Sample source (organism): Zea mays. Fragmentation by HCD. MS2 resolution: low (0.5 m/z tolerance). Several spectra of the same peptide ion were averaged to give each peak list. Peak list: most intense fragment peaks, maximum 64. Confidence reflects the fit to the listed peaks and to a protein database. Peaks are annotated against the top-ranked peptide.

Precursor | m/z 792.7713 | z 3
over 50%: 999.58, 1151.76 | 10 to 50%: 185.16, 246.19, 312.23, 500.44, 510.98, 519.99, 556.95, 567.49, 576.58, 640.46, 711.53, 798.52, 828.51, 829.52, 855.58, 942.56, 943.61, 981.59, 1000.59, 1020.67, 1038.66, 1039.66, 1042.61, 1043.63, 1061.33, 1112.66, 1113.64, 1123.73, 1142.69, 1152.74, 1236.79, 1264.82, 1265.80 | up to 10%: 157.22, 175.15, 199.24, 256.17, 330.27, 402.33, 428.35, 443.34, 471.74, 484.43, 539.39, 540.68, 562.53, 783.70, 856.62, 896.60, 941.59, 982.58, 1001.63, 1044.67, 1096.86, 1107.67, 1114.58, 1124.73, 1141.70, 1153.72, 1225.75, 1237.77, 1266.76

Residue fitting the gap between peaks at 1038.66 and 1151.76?
It works out to 113.10, which fits leucine or isoleucine (L/I) (residue mass 113.08).

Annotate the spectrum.
157.22 (a2 or y1-H2O), 175.15 (y1), 185.16 (b2), 256.17 (b3), 402.33 (y3), 428.35 (y8++), 471.74 (y9++), 500.44 (y10++), 519.99 (b10++), 539.39 (y4), 556.95 (y11++), 567.49 (b11-H2O++), 576.58 (b11++), 640.46 (y5), 711.53 (y6), 798.52 (y7), 855.58 (y8), 856.62 (y8 13C), 942.56 (y9), 943.61 (y9 13C), 981.59 (y10-H2O), 999.58 (y10), 1000.59 (y10 13C), 1020.67 (b10-H2O), 1038.66 (b10), 1039.66 (b10 13C), 1061.33 (y20++), 1096.86 (y21++), 1112.66 (y11), 1113.64 (y11 13C), 1151.76 (b11), 1152.74 (b11 13C), 1225.75 (y12), 1264.82 (b12), 1265.80 (b12 13C)

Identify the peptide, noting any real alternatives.
ALAPLREEGTLIIGSGSATHNLR
Match confidence: 0.99
Also possible: n/a

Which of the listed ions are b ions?
b2, b3, b10, b11 and b12.

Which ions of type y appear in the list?
y1, y3, y4, y5, y6, y7, y8, y9, y10, y11, y12, y20 and y21.